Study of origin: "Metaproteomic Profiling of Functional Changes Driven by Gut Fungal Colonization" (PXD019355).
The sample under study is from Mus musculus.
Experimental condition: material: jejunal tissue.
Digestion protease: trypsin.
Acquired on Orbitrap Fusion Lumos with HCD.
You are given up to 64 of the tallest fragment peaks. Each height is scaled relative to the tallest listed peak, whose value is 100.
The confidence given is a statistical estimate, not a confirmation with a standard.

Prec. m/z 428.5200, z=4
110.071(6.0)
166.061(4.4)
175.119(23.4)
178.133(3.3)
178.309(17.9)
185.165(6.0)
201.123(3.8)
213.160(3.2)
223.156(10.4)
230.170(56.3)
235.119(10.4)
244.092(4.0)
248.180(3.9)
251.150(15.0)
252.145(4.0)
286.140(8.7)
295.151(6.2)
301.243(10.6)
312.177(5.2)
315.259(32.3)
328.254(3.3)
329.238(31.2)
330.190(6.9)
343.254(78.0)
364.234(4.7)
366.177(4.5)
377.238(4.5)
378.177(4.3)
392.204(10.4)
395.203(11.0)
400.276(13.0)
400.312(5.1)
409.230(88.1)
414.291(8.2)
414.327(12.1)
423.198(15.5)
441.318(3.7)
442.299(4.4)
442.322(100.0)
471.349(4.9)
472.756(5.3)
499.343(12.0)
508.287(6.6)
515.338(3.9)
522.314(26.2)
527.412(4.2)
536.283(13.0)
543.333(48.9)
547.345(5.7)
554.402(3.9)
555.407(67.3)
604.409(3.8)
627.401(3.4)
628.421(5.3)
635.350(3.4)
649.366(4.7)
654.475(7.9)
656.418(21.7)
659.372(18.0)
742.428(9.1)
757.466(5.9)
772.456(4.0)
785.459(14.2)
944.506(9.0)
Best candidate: [TMT6plex]-LVLVLGDLHIPHR, 99%
Molecular formula: C77[13C]4H136N21[15N]O18
Monoisotopic mass: 1710.0507 Da
Precursor error: +0.1 ppm
Share of listed intensity explained: 67%
Source protein: Vacuolar protein sorting-associated protein 29 (Vps29, Q9QZ88)
Taxon: Mus musculus
Measured neutral mass: 1710.051 Da
Order not fixed by the main ion series: G6-D7
Fragment ions: b2 442.322; y3 409.230; b1 343.254; b3 555.407; whole tag 230.170; a1 315.259; y4 522.314; y1 175.119; y5 659.372; int. GDLH 423.198; int. LH 251.150; a2 414.327; y3-NH3 392.204; int. LH-CO 223.156; int. PH 235.119; y8 944.506; int. LGD 286.140; b4 654.475; y5++ 330.190; y2-NH3 295.151; int. VL-CO 185.165; imm. H 110.071; y8++ 472.756; y2 312.177; int. LHI 364.234; int. DLH 366.177; a3 527.412; y6 772.456; int. VL 213.160